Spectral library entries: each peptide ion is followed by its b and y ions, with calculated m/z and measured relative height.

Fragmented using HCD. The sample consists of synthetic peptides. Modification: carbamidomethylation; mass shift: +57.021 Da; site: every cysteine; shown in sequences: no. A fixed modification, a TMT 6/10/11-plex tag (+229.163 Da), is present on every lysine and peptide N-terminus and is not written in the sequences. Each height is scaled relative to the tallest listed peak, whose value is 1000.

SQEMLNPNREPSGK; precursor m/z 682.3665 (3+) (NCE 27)
[
309.19:190 "y4^2+"
317.20:190 "b1"
376.28:52 "y1"
433.30:69 "y2"
445.26:86 "b2"
451.77:69 "y6^2+"
520.33:86 "y3"
557.31:431 "y8^2+"
574.30:328 "b3"
614.34:155 "y9^2+"
617.38:1000 "y4"
650.34:828 "b9^2+"
670.88:86 "y10^2+"
705.34:138 "b4"
714.86:828 "b10^2+"
736.40:483 "y11^2+"
746.42:207 "y5"
800.92:103 "y12^2+"
835.41:69 "b13^2+"
864.95:138 "y13^2+"
932.47:241 "b6"
]

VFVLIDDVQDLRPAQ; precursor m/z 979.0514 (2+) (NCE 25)
[
315.17:190 "y3"
329.24:320 "b1"
471.27:90 "y4"
476.31:150 "b2"
575.38:250 "b3"
584.35:1000 "y5"
688.46:200 "b4"
801.54:200 "b5"
821.97:230 "b12^2+"
827.44:80 "y7"
906.02:90 "b14^2+"
916.57:250 "b6"
926.51:340 "y8"
1031.60:210 "b7"
1041.53:280 "y9"
1156.56:130 "y10"
1373.75:280 "b10"
]

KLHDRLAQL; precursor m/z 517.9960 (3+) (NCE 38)
[
132.10:211 "y1"
260.16:84 "y2"
294.22:432 "b1^2+"
350.76:274 "b2^2+"
419.29:295 "b3^2+"
476.80:1000 "b4^2+"
554.85:137 "b5^2+"
587.43:95 "b1"
600.38:558 "y5"
611.40:53 "b6^2+"
646.91:274 "b7^2+"
710.94:147 "b8^2+"
715.41:189 "y6"
852.47:253 "y7"
965.55:211 "y8"
]

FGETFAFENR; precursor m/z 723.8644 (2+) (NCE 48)
[
175.12:1000 "y1"
289.16:670 "y2"
377.24:230 "b1"
418.20:40 "y3"
434.26:160 "b2"
563.30:420 "b3"
565.27:50 "y4"
664.35:470 "b4"
811.42:250 "b5"
882.46:120 "b6"
884.43:50 "y7"
1070.49:30 "y9"
]

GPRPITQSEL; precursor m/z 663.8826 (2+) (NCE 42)
[
132.10:405 "y1"
261.14:71 "y2"
287.19:643 "b1"
348.18:95 "y3"
375.74:238 "b5^2+"
426.27:310 "b6^2+"
490.30:929 "b7^2+"
533.81:833 "b8^2+"
540.35:333 "b3"
598.34:1000 "b9^2+"
637.40:71 "b4"
750.48:95 "b5"
787.42:143 "y7"
851.53:286 "b6"
979.59:167 "b7"
1040.57:190 "y9"
1066.62:143 "b8"
1195.66:71 "b9"
]

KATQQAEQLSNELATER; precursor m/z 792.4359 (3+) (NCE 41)
[
175.12:540 "y1"
294.22:110 "b1^2+"
304.16:70 "y2"
329.74:120 "b2^2+"
380.26:290 "b3^2+"
405.21:80 "y3"
444.29:540 "b4^2+"
460.23:20 "y8^2+"
476.25:180 "y4"
508.32:1000 "b5^2+"
543.84:470 "b6^2+"
587.43:210 "b1"
589.33:310 "y5"
608.36:600 "b7^2+"
658.47:70 "b2"
672.39:400 "b8^2+"
718.37:100 "y6"
728.93:70 "b9^2+"
759.51:100 "b3"
829.47:40 "b11^2+"
832.42:130 "y7"
887.57:160 "b4"
893.99:30 "b12^2+"
919.45:430 "y8"
1015.63:110 "b5"
1032.53:200 "y9"
1086.67:60 "b6"
1101.09:30 "b16^2+"
1160.59:150 "y10"
1215.71:80 "b7"
1289.63:100 "y11"
1360.67:100 "y12"
1488.73:40 "y13"
1788.87:10 "y16"
]